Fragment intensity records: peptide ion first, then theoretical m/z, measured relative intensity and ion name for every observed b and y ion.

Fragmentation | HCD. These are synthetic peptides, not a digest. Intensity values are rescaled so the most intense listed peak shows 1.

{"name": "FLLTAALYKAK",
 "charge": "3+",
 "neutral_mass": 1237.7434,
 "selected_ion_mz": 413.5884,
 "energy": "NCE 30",
 "mz_array": [147.113,218.150,261.160,311.700,346.245,382.737,433.261,489.803,509.308,546.345,622.392,693.429,764.466,865.514],
 "intensity_array": [0.35,0.19,0.52,0.15,0.29,0.24,0.53,0.18,0.84,0.11,0.57,0.84,1.00,0.83],
 "ann": ["y1","y2","b2","y5++","y3","y7++","y8++","y9++","y4","y10++","y5","y6","y7","y8"]}

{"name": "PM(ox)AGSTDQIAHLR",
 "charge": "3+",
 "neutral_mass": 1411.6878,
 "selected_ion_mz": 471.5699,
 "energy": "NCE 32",
 "mz_array": [175.119,213.135,245.095,248.653,288.203,305.195,316.133,369.224,373.154,425.262,426.738,460.186,477.262,496.299,520.778,549.289,561.234,584.807,609.383,658.325,676.261,737.442,804.319,852.469,953.516,1040.548,1097.570],
 "intensity_array": [0.17,0.11,0.17,0.13,0.16,0.04,0.07,0.01,0.06,0.36,0.03,0.07,0.03,1.00,0.04,0.06,0.06,0.10,0.33,0.01,0.18,0.13,0.16,0.07,0.04,0.01,0.04],
 "ann": ["y1","y3++","b2","y4++","y2","y5++","b3","y6++","b4","y3","y7++","b5","y8++","y4","y9++","y10++","b6","y11++","y5","y12++","b7","y6","b8","y7","y8","y9","y10"]}

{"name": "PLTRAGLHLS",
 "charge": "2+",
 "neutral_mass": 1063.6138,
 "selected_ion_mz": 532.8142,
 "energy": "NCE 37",
 "mz_array": [106.050,110.071,211.144,219.134,312.192,356.193,423.751,596.352,709.436,846.494,854.484,967.568],
 "intensity_array": [0.17,0.96,0.10,0.28,0.06,0.07,0.67,0.06,1.00,0.35,0.13,0.12],
 "ann": ["y1","imm. H","b2","y2","b3","y3","b8++","b6","b7","b8","y8","y9"]}

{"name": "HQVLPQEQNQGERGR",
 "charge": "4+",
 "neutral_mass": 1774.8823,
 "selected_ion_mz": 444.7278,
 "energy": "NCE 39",
 "mz_array": [130.085,175.119,194.624,232.140,259.146,266.125,287.656,351.686,365.193,388.242,408.707,472.736,478.277,517.284,537.258,574.306,601.287,649.813,816.407],
 "intensity_array": [0.10,0.21,0.05,0.21,0.01,0.79,0.05,0.07,1.00,0.09,0.14,0.24,0.67,0.01,0.44,0.05,0.17,0.15,0.02],
 "ann": ["y3+++","y1","y3++","y2","y4++","b2","y5++","y6++","b3","y3","y7++","y8++","b4","y4","y9++","y5","y10++","y11++","y7"]}

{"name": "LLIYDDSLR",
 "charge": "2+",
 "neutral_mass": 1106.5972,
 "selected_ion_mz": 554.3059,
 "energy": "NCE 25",
 "mz_array": [175.119,227.175,288.203,340.259,375.235,384.680,441.222,490.262,497.764,503.323,605.289,618.350,733.377,768.352,881.436,994.520],
 "intensity_array": [0.01,0.78,0.01,0.13,0.04,0.01,0.21,0.06,0.04,0.01,0.26,0.01,0.01,0.84,1.00,0.08],
 "ann": ["y1","b2","y2","b3","y3","y6++","y7++","y4","y8++","b4","y5","b5","b6","y6","y7","y8"]}

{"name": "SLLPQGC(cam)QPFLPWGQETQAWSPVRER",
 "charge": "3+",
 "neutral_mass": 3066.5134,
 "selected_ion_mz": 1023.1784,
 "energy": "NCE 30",
 "mz_array": [175.119,201.123,314.207,372.212,465.251,615.323,756.371,772.384,865.424,884.429,913.950,970.492,1044.026,1092.553,1156.582,1236.598,1265.108,1329.138,1377.664],
 "intensity_array": [0.09,0.60,0.12,0.04,0.02,0.05,0.03,0.08,0.03,0.03,0.65,0.13,0.07,0.96,0.18,0.15,0.53,0.14,1.00],
 "ann": ["y1","b2","b3","y6++","y7++","y10++","b7","y13++","y14++","b8","y15++","y16++","y17++","y18++","y19++","y20++","y21++","y22++","y23++"]}

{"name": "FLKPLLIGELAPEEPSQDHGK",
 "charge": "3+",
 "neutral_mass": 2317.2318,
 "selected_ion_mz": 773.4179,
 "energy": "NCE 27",
 "mz_array": [147.113,204.134,261.160,341.193,384.685,389.255,413.283,441.794,449.207,456.220,506.315,513.728,562.254,562.858,584.279,597.773,598.376,599.392,654.315,671.311,712.476,747.347,768.363,803.889,825.560,882.581,897.406,916.973,965.499,1011.624,1026.449,1029.547,1123.501,1124.708,1194.539,1195.745,1307.623,1421.840,1493.687,1550.883],
 "intensity_array": [0.02,0.03,0.06,0.06,0.07,0.03,0.01,0.02,0.01,0.02,0.25,0.01,1.00,0.09,0.01,0.16,0.02,0.02,0.02,0.02,0.07,0.02,0.33,0.02,0.09,0.04,0.10,0.01,0.17,0.30,0.06,0.04,0.80,0.05,0.11,0.19,0.01,0.01,0.02,0.01],
 "ann": ["y1","y2","b2","y3","y7++","b3","b7++","b8++","y8++","y4","b9++","y9++","y10++","b10++","y5","y11++","b11++","b5","y12++","y6","b6","y14++","y7","y15++","b7","b8","y8","y17++","y18++","b9","y9","y19++","y10","b10","y11","b11","y12","b13","y14","b14"]}

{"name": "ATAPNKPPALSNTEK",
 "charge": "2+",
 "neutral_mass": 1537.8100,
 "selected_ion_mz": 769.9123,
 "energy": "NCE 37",
 "mz_array": [147.113,173.092,276.155,377.203,430.230,478.756,491.246,542.803,578.278,599.825,648.351,680.373,683.870,691.362,762.399,848.462,859.452,956.505,961.547,1084.600,1162.621,1198.643,1295.695],
 "intensity_array": [0.06,0.04,0.03,0.04,0.01,0.08,0.04,0.02,0.11,0.01,0.06,0.02,0.02,0.06,0.04,0.01,0.21,1.00,0.02,0.06,0.01,0.03,0.05],
 "ann": ["y1","b2","y2","y3","y8++","y9++","y4","y10++","y5","y11++","y12++","b7","y13++","y6","y7","b9","y8","y9","b10","y10","b12","y11","y12"]}

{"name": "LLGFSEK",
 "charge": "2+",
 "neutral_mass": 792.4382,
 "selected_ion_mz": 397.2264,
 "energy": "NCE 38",
 "mz_array": [147.113,227.175,276.155,363.187,510.256,567.277,680.361],
 "intensity_array": [1.00,0.18,0.26,0.73,0.22,0.94,0.30],
 "ann": ["y1","b2","y2","y3","y4","y5","y6"]}

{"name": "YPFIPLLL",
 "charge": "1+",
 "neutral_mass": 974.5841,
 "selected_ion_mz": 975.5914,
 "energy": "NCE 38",
 "mz_array": [132.102,245.186,261.123,358.270,408.192,455.323,521.276,618.329,731.413],
 "intensity_array": [0.01,0.16,1.00,0.02,0.59,0.08,0.13,0.01,0.01],
 "ann": ["y1","y2","b2","y3","b3","y4","b4","b5","b6"]}